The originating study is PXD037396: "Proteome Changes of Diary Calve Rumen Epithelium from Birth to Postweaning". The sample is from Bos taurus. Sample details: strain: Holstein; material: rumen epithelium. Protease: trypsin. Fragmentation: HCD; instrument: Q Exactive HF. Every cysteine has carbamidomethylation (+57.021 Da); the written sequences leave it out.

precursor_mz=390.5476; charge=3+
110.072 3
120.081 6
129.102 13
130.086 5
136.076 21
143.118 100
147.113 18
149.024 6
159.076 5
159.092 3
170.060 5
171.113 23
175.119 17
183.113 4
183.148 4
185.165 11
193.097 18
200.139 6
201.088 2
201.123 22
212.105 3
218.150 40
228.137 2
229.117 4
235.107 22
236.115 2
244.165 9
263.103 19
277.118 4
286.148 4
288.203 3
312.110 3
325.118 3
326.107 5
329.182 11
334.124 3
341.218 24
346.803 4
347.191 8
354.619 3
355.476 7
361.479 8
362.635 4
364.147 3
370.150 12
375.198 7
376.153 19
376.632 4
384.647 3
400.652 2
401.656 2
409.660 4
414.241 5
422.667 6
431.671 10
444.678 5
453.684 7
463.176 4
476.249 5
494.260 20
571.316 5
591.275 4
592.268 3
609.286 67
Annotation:
120.081,imm. F
129.102,y1-H2O
130.086,y1-NH3
147.113,y1
171.113,y3++
201.123,a2
229.117,b2
244.165,y2
341.218,y3
414.241,y7++
Ranking:
#1 DLNPNFKPPK (confidence 98%)
Modifications: none | Molecular formula: C54H84N14O15 | Mass error: -2.6 ppm | Matched intensity: 19% | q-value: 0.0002